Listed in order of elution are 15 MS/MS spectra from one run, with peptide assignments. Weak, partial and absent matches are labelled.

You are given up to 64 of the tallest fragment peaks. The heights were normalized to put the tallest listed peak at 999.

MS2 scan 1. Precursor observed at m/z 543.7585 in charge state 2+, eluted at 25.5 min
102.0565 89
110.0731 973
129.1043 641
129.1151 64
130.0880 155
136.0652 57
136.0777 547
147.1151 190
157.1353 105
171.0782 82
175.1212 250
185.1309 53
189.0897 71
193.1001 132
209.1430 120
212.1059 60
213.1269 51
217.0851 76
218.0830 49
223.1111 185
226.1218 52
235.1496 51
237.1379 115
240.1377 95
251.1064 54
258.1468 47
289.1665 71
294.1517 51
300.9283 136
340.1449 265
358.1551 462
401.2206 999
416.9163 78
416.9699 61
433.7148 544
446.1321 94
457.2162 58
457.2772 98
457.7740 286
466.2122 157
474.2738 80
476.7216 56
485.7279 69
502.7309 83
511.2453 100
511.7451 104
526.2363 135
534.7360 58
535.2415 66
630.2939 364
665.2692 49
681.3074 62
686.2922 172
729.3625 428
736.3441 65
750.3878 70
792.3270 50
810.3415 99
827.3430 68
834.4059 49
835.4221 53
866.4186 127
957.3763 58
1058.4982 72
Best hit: GYHVNDPER (firm)
Interpreted peaks: y1 175.1212; y3 401.2206; y5 630.2939; y6 729.3625; y7 866.4186; y7²⁺ 433.7148; b3 358.1551; b4 457.2162; b6 686.2922; b3-H2O 340.1449; a2 193.1001; precursor-NH3²⁺ 535.2415; int. HV-CO 209.1430; int. HV 237.1379; int. HVND 466.2122; Imm-E 102.0565; Imm-H 110.0731; Imm-R 129.1151; Imm-Y 136.0777

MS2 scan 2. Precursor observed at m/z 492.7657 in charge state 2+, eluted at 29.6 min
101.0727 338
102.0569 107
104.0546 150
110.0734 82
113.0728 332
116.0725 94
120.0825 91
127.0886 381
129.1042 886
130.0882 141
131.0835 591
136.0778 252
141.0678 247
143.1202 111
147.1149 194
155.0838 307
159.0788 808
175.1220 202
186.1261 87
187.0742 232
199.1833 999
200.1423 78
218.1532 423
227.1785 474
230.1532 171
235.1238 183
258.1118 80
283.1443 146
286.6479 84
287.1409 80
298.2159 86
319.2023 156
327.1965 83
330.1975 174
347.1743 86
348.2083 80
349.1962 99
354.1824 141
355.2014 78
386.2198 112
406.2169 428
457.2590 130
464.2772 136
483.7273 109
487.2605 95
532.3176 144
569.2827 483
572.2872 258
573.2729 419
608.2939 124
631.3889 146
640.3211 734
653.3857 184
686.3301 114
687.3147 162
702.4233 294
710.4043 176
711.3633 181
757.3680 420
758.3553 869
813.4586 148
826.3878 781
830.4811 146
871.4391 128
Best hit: IIANPEGN[+0.9840]R (good)
Interpreted peaks: y1 175.1220; y3 347.1743; y5 573.2729; y5²⁺ 287.1409; y6 687.3147; y7 758.3553; y8 871.4391; b2 227.1785; b3 298.2159; a2 199.1833; int. ANP 283.1443; Imm-E 102.0569

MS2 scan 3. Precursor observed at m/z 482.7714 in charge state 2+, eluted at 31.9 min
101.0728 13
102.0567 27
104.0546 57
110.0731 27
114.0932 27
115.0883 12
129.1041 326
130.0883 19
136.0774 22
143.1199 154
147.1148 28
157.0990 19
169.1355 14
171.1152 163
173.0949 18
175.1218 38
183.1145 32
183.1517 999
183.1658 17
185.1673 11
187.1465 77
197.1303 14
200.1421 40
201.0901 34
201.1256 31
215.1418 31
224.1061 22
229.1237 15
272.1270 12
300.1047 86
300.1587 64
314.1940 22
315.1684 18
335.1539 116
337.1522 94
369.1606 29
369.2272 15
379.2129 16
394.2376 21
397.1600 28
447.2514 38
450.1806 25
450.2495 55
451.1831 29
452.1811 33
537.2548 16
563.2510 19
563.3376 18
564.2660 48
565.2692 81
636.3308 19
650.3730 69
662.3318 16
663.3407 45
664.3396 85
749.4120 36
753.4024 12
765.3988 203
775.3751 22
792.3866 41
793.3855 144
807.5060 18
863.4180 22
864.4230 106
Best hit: AKN[+0.9840]SIAGFR (good)
Interpreted peaks: y1 175.1218; y3 379.2129; y4 450.2495; y5 563.3376; y6 650.3730; y7 765.3988; y8²⁺ 447.2514; b2 200.1421; b3 315.1684; b2-NH3 183.1145

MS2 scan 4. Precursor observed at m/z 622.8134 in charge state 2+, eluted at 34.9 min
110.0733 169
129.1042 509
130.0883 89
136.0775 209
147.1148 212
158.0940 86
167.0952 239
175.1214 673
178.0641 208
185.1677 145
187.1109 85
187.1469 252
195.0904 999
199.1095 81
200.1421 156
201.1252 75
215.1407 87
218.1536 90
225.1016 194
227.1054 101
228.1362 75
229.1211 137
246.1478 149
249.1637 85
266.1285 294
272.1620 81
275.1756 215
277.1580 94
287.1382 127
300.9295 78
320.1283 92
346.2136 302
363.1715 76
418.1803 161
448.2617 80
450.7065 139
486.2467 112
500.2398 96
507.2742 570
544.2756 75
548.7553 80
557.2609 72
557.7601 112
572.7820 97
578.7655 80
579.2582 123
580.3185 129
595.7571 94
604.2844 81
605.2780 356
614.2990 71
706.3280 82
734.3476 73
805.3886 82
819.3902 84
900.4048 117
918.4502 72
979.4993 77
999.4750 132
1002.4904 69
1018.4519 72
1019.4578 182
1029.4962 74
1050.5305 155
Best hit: GHAGGNKYDVNL (fair)
Interpreted peaks: y2 246.1478; y9 979.4993; y10 1050.5305; b2 195.0904; b3 266.1285; b9 900.4048; b9²⁺ 450.7065; b10 999.4750; b10²⁺ 500.2398; b11²⁺ 557.2609; y2-H2O 228.1362; y2-NH3 229.1211; b7-NH3 605.2780; b11-NH3²⁺ 548.7553; a2 167.0952; precursor-NH3²⁺ 614.2990; Imm-H 110.0733; Imm-Y 136.0775

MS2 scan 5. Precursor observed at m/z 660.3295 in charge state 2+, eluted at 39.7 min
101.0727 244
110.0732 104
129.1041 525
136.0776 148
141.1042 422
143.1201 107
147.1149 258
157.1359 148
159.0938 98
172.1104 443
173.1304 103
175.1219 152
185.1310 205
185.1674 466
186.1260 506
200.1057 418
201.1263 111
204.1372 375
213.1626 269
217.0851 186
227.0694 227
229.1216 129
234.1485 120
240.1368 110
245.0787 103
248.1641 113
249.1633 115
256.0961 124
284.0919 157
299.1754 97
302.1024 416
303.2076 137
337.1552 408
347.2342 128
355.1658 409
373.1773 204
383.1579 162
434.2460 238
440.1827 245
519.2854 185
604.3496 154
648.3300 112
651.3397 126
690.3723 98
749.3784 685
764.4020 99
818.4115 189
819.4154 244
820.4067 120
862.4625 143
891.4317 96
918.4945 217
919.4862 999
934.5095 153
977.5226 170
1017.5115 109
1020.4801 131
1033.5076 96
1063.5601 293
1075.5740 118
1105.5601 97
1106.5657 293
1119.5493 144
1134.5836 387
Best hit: EDGVGITEGN[+0.9840]LSK (firm)
Interpreted peaks: y1 147.1149; y2 234.1485; y3 347.2342; y5 519.2854; y6 648.3300; y7 749.3784; y8 862.4625; y9 919.4862; y11 1075.5740; b2 245.0787; b3 302.1024; y1-H2O 129.1041; b2-H2O 227.0694; b3-H2O 284.0919; b4-H2O 383.1579; b5-H2O 440.1827; a2 217.0851; int. GN[+0.9840]LS 373.1773

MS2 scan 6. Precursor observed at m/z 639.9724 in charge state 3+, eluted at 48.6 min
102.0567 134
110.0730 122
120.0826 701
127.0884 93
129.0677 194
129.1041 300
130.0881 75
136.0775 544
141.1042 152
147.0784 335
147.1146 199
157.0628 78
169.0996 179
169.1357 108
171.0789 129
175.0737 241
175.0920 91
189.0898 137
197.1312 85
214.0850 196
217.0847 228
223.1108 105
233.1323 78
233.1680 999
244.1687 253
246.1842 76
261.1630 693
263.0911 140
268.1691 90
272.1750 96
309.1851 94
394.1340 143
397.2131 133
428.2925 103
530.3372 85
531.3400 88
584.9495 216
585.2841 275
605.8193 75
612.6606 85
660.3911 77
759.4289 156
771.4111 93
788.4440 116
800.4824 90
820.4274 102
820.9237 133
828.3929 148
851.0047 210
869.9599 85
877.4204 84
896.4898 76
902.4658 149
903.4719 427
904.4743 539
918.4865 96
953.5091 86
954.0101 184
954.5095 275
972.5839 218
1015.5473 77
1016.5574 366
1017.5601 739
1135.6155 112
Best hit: YPSDQDGWAHC[+57.0215]LTIPR selected as M+2 (fair)
Interpreted peaks: y2 272.1750; y6 759.4289; y7 896.4898; y10²⁺ 605.8193; y14²⁺ 828.3929; y15³⁺ 584.9495; a2 233.1323; Imm-H 110.0730; Imm-Y 136.0775; y15³⁺ iso1 585.2841

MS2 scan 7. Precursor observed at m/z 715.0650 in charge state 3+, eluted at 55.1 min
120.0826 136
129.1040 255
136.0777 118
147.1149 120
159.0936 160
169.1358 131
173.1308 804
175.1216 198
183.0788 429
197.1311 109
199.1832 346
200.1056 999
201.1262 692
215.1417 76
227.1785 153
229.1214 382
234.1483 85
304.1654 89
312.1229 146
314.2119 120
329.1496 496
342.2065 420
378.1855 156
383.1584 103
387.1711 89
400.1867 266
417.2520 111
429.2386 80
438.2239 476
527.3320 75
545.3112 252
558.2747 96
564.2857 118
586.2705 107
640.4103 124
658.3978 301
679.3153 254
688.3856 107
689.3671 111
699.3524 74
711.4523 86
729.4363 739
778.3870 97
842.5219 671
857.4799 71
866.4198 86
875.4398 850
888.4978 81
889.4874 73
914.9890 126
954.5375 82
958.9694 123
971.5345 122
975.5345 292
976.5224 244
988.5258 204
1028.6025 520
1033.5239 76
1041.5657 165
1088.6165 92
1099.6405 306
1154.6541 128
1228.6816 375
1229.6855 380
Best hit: SLLDQAN[+0.9840]GKLILPVDSVC[+57.0215]AK selected as M+1 (good); or SLLDQ[+0.9840]ANGKLILPVDSVC[+57.0215]AK selected as M+1 (speculative)
Interpreted peaks for the first candidate: y1 147.1149; y3 378.1855; y5 564.2857; y6 679.3153; y7 778.3870; y8 875.4398; y8²⁺ 438.2239; y9 988.5258; y16²⁺ 857.4799; y17²⁺ 914.9890; y18²⁺ 971.5345; b2 201.1262; b3 314.2119; b4 429.2386; b10 1041.5657; b11 1154.6541; y1-H2O 129.1040; a2 173.1308; int. LLD 342.2065

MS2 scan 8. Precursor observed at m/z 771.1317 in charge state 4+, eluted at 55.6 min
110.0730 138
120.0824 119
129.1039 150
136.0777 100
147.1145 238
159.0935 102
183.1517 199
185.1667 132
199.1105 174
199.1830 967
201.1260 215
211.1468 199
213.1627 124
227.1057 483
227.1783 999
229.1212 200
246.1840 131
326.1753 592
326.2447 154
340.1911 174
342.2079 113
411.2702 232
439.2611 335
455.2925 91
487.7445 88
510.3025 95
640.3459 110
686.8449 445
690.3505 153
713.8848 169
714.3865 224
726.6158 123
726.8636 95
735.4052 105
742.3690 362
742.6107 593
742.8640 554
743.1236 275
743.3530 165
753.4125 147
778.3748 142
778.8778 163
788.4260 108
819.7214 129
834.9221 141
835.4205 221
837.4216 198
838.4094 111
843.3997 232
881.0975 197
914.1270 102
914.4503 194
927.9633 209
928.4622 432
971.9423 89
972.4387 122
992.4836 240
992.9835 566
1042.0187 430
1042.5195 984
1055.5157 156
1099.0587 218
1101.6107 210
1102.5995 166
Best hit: IPEVLAC[+57.0215]AGLLHDM[+15.9949]GN[+0.9840]PPFGHFGEESIR selected as M+1 (fair); or IPEVLAC[+57.0215]AGLLHDM[+15.9949]GNPPFGHFGEESIR selected as M+2 (speculative)
Either deamidation, or the instrument picked a heavier isotope.
Interpreted peaks for the first candidate: y6 690.3505; y7 837.4216; y8²⁺ 487.7445; y12²⁺ 686.8449; y17²⁺ 972.4387; y25³⁺ 914.4503; y27⁴⁺ 742.6107; b2 211.1468; b3 340.1911; b4 439.2611; a2 183.1517; Imm-H 110.0730; Imm-F 120.0824; y27⁴⁺ iso1 742.8640

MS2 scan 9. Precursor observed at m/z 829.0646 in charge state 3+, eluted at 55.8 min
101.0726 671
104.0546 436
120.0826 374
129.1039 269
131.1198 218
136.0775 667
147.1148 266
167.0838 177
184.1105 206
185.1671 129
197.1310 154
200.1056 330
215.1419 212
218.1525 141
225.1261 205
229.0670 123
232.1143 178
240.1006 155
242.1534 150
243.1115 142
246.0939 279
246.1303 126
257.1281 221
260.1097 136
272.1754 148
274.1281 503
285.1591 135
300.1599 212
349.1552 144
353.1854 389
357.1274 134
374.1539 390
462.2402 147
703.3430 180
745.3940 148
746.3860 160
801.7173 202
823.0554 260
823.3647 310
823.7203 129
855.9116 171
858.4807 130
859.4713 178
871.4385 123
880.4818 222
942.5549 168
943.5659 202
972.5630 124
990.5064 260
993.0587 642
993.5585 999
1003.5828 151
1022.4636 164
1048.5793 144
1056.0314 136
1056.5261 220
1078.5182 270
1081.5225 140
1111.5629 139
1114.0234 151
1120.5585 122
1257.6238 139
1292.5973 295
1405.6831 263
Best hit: MNQMGYQLILGNVQEDMDKEK selected as M+1 (fair); or MNQMGYQ[+0.9840]LILGNVQEDMDKEK (speculative)
Either deamidation, or the instrument picked a heavier isotope.
Interpreted peaks for the first candidate: y1 147.1148; y8 1022.4636; y11 1292.5973; y12 1405.6831; y12²⁺ 703.3430; y17²⁺ 990.5064; y18²⁺ 1056.0314; b2 246.0939; b3 374.1539; y1-H2O 129.1039; b2-NH3 229.0670; b3-NH3 357.1274; precursor-NH3³⁺ 823.0554; int. LGN 285.1591; int. GYQ 349.1552; int. GYQL 462.2402; Imm-Q 101.0726; Imm-M 104.0546; Imm-Y 136.0775; y18²⁺ iso1 1056.5261

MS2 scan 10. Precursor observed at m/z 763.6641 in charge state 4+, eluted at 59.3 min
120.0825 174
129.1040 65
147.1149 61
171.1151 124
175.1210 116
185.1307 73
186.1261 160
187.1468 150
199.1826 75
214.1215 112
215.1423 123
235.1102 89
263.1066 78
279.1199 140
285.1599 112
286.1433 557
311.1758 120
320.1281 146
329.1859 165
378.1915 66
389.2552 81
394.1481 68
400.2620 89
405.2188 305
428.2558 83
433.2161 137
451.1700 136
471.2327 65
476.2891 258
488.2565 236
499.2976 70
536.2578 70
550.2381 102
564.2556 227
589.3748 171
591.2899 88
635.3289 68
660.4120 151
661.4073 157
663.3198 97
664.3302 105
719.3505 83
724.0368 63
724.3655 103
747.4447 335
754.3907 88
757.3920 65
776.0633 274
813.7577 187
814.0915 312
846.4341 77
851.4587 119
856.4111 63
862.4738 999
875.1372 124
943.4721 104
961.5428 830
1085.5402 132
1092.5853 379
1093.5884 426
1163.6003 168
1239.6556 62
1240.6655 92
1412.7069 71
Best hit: LTNVALIGVGNLGHALLNYNFHQSNNTR selected as M+1 (good)
Interpreted peaks: y1 175.1210; y5 591.2899; y6 719.3505; y7 856.4111; y7³⁺ 286.1433; y14²⁺ 846.4341; y16²⁺ 943.4721; y19²⁺ 1085.5402; y19³⁺ 724.0368; y21²⁺ 1163.6003; y21³⁺ 776.0633; y22³⁺ 813.7577; y23³⁺ 851.4587; y24³⁺ 875.1372; b2 215.1423; b3 329.1859; b4 428.2558; b5 499.2976; b3-H2O 311.1758; a2 187.1468; a4 400.2620; int. GVG 214.1215; int. NVA 285.1599; Imm-F 120.0825; y19³⁺ iso1 724.3655; y22³⁺ iso1 814.0915

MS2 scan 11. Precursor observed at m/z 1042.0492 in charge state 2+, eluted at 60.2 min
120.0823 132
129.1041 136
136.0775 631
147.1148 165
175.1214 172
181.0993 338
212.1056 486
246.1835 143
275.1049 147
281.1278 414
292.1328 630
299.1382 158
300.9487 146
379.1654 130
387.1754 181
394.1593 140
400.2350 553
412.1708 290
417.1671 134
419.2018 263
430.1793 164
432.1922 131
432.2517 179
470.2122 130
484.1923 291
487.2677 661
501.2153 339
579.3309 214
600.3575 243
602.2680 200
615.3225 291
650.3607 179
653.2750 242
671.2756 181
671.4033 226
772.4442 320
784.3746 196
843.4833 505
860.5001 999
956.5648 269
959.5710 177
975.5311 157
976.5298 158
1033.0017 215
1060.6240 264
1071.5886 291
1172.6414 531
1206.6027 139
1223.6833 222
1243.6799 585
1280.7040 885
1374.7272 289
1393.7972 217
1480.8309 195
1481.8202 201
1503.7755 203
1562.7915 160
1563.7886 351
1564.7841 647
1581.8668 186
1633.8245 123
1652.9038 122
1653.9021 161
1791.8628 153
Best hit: NPSMATSIGYTVPLAFADVK selected as M+1 (firm)
Interpreted peaks: y1 147.1148; y2 246.1835; y4 432.2517; y5 579.3309; y6 650.3607; y8 860.5001; y9 959.5710; y10 1060.6240; y11 1223.6833; y12 1280.7040; y13 1393.7972; y14 1480.8309; y15 1581.8668; y16 1652.9038; b2 212.1056; b3 299.1382; b4 430.1793; b5 501.2153; b6 602.2680; b15 1503.7755; y1-H2O 129.1041; y8-NH3 843.4833; y19-H2O²⁺ 975.5311; b3-H2O 281.1278; b4-H2O 412.1708; b5-NH3 484.1923; b8-H2O 784.3746; b16-NH3 1633.8245; int. PSMA 387.1754; int. PLAFAD 615.3225; Imm-F 120.0823; Imm-Y 136.0775; y16 iso1 1653.9021

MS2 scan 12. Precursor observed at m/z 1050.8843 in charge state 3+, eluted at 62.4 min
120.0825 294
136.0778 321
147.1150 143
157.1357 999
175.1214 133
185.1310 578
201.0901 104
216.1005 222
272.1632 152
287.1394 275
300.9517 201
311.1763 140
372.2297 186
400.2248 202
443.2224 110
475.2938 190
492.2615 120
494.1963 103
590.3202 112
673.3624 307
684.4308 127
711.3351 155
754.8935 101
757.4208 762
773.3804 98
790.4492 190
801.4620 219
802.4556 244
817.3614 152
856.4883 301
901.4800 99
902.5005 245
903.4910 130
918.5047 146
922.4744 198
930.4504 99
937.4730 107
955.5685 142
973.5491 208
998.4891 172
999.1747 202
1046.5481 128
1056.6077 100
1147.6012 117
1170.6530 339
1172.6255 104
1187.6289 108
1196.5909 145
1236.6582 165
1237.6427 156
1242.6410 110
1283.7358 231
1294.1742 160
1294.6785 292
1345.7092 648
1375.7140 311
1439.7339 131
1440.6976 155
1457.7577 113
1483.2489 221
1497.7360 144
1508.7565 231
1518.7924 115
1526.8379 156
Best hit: ALSGAYDGAIILMHDIYPTTQQSLDNTLK selected as M+1 (firm)
Interpreted peaks: y1 147.1150; y4 475.2938; y5 590.3202; y7 790.4492; y8 918.5047; y9 1046.5481; y10 1147.6012; y12 1345.7092; y12²⁺ 673.3624; y13 1508.7565; y13²⁺ 754.8935; y16²⁺ 937.4730; y20²⁺ 1172.6255; y22²⁺ 1236.6582; y23²⁺ 1294.1742; y24²⁺ 1375.7140; y26²⁺ 1439.7339; y27²⁺ 1483.2489; b2 185.1310; b3 272.1632; b5 400.2248; y8-NH3 901.4800; b4-H2O 311.1763; a2 157.1357; a5 372.2297; int. QS 216.1005; Imm-Y 136.0778; y23²⁺ iso1 1294.6785

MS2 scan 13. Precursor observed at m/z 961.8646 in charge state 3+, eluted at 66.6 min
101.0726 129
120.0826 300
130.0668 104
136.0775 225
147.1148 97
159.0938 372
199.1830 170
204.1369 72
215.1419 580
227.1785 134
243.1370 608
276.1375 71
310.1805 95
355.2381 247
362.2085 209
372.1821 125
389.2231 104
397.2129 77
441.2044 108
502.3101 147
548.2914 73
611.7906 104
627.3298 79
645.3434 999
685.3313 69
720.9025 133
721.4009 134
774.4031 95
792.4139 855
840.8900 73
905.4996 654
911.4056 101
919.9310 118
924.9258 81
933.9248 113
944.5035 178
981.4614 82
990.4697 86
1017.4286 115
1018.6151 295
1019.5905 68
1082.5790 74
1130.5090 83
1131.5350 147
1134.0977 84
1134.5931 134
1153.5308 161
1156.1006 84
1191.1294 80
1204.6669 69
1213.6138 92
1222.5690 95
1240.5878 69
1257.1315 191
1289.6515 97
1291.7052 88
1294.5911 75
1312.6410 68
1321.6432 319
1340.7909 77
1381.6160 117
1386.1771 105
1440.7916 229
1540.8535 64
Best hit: ILQFIGNNEEAIVPLVHLVDIDEYK selected as M+2 (tentative); or ILQFIGNN[+0.9840]EEAIVPLVHLVDIDEYK selected as M+1 (speculative); or ILQFIGN[+0.9840]NEEAIVPLVHLVDIDEYK selected as M+1 (speculative)
Either deamidation, or the instrument picked a heavier isotope.
Interpreted peaks for the first candidate: y1 147.1148; y2 310.1805; y12 1440.7916; y12²⁺ 720.9025; y20²⁺ 1134.0977; b2 227.1785; b3 355.2381; b4 502.3101; a2 199.1830; Imm-Q 101.0726; Imm-F 120.0826; Imm-Y 136.0775; y12²⁺ iso1 721.4009; y20²⁺ iso1 1134.5931

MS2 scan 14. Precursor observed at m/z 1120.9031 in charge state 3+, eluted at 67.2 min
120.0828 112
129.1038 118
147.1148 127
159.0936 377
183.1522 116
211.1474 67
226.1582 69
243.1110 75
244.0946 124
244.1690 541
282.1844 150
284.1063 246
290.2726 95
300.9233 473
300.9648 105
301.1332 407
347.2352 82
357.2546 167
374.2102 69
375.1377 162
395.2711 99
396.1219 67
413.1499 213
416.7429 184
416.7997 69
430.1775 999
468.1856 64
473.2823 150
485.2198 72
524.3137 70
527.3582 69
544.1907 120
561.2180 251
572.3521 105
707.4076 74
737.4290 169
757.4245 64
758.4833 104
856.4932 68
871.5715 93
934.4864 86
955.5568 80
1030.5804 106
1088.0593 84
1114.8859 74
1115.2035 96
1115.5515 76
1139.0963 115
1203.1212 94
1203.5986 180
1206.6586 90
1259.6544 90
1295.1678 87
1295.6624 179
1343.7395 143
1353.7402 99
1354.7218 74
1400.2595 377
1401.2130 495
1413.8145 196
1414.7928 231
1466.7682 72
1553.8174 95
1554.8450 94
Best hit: WNEMPIAIETC[+57.0215]QSFVSLFNEEHGLAVIPK selected as M+1 (good)
Interpreted peaks: y1 147.1148; y2 244.1690; y3 357.2546; y5 527.3582; y11 1206.6586; y12 1353.7402; y19²⁺ 1088.0593; y21²⁺ 1203.1212; y22²⁺ 1259.6544; y23²⁺ 1295.1678; y25²⁺ 1400.2595; b2 301.1332; b3 430.1775; b4 561.2180; y1-H2O 129.1038; y2-H2O 226.1582; y9-H2O²⁺ 473.2823; b2-NH3 284.1063; b3-NH3 413.1499; b4-NH3 544.1907; precursor-NH3³⁺ 1114.8859; int. PI-CO 183.1522; int. PI 211.1474; int. NE 244.0946; int. PIA 282.1844; int. NEM 375.1377; int. PIAI 395.2711; int. PIAIE 524.3137; Imm-F 120.0828; Imm-W 159.0936; y23²⁺ iso1 1295.6624

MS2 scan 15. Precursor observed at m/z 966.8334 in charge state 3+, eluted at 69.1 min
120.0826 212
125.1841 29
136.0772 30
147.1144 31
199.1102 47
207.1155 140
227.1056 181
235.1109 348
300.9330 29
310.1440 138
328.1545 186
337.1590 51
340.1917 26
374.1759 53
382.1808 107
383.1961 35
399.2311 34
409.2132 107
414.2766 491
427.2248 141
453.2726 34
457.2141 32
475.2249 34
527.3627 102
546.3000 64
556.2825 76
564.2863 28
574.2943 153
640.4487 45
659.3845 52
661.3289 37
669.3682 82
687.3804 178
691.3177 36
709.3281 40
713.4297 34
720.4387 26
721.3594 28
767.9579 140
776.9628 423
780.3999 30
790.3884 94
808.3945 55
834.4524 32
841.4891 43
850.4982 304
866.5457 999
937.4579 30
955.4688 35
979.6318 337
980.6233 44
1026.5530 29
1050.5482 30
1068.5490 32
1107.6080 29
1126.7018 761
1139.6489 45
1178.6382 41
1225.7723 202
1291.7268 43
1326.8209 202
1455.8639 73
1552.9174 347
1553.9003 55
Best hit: FNQELSKEEFTYLMIHINRVTER selected as M+1 (speculative)
Interpreted peaks: b15²⁺ 937.4579; Imm-F 120.0826; Imm-Y 136.0772

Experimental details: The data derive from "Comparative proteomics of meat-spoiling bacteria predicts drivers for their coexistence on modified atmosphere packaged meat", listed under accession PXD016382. Five meat-spoiling bacteria (Brochothrix thermosphacta and four lactic acid bacteria of the genera Carnobacterium and Leuconostoc) were grown in a meat simulation medium under constant aeration with air, 100% N2, 30% CO2/70% O2 or 30% CO2/70% N2. The study asks how oxygen and carbon dioxide reshape each species' proteome, using label-free quantitative proteomics of exponential-phase cells from triplicate cultures. The proteins had been digested by trypsin. Tandem mass spectra were obtained on Q Exactive HF-X by means of HCD fragmentation.